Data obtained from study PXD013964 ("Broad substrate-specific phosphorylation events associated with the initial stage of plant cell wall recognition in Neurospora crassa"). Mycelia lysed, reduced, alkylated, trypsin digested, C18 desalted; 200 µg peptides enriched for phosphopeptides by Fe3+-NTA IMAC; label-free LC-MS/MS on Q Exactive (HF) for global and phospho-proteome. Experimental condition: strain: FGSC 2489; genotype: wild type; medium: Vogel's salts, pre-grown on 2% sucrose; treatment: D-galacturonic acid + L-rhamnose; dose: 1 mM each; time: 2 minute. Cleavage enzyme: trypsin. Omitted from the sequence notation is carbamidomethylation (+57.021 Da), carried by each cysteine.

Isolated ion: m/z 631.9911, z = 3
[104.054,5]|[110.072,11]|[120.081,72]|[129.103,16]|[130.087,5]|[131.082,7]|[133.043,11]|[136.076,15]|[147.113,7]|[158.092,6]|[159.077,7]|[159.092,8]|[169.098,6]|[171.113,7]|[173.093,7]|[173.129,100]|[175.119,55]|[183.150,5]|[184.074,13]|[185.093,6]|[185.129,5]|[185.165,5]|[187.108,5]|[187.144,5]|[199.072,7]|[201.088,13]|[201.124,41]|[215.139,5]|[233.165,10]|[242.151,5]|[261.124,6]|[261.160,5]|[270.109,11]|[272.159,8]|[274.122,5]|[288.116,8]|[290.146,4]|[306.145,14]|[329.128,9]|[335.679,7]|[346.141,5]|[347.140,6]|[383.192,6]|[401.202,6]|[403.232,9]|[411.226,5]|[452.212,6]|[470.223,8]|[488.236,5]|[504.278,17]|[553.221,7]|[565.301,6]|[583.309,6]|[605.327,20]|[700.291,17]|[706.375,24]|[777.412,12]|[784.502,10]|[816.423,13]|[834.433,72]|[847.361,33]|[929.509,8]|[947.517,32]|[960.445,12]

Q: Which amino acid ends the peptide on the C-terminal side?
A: It is arginine (R).

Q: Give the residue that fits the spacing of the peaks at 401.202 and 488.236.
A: A residue mass of 87.032, that of serine (S), matches the observed gap of 87.034.

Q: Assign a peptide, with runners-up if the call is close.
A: SIAESICSVLGATTTLDR (near certain, 99%)

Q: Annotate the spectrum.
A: 175.119 y1, 290.146 y2, 403.232 y3, 504.278 y4, 605.327 y5, 706.375 y6, 777.412 y7, 834.433 y8, 947.517 y9, 201.124 b2, 272.159 b3, 401.202 b4, 488.236 b5, 158.092 y1-NH3, 816.423 y8-H2O, 929.509 y9-H2O, 383.192 b4-H2O, 470.223 b5-H2O, 583.309 b6-H2O, 173.129 a2, 169.098 internal-SV-H2O, 171.113 internal-LG, 173.093 internal-AT, 185.129 internal-IA, 187.108 internal-SV, 187.144 internal-TL-CO, 201.088 internal-AE, 215.139 internal-TL, 242.151 internal-LGA, 274.122 internal-IC, 329.128 internal-CSV-H2O, 347.140 internal-CSV, 133.043 immonium C(cam)

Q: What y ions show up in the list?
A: y1, y2, y3, y4, y5, y6, y7, y8 and y9.

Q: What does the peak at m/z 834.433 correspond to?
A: What appears at m/z 834.433 is y8, namely the last 8 residues (GATTTLDR), charge 1+.

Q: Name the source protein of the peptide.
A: Uncharacterized protein (NCU02742, Q7SGA8), residues 497 to 514.

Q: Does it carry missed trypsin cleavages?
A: No missed cleavages.